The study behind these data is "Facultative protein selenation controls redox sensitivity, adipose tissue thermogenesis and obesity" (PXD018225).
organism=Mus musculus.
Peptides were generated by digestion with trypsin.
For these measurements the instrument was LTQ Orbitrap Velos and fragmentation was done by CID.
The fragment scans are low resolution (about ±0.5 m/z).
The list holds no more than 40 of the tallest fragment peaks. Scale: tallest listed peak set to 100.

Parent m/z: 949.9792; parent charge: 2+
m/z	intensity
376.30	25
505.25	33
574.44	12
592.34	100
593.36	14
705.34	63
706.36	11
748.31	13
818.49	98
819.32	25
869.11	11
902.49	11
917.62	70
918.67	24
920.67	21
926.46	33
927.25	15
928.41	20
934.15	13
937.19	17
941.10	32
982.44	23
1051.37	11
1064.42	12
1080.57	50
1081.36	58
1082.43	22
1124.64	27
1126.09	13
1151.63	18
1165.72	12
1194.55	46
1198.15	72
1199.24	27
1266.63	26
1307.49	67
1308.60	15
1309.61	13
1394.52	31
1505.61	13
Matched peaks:
mz,ion
376.30,y(1) +K[TMT6plex]
592.34,y(3) +SE
705.34,y(4) +L
818.49,y(5) +L
917.62,y(6) +V
1080.57,y(7) +Y
1151.63,y(8) +A
1266.63,y(9) +D
748.31,b(5)
982.44,b(7) +AY
1081.36,b(8) +V
1194.55,b(9) +L
1307.49,b(10) +L
1064.42,b(8)-17
1505.61,b(12)-18
505.25,y(2) or b(3)
1394.52,y(10) or b(11)
941.10,parent-18^2+
593.36,y(3) M+1
706.36,y(4) M+1
918.67,y(6) M+1
1082.43,b(8) M+1
1308.60,b(10) M+1
Likeliest peptide: C[Nethylmaleimide]EFQDAYVLLSEK[TMT6plex]
Est. probability: 99%
Mods: N-ethylmaleimide on C1 and a TMT 6/10/11-plex tag on K13
Precursor error: +5.5 ppm
Source protein: 60 kDa heat shock protein, mitochondrial (Hspd1, P63038)
Residues: 237-249
Observed mass: 1897.944 Da
Stretches of unproven order: C1-Q4, S11-E12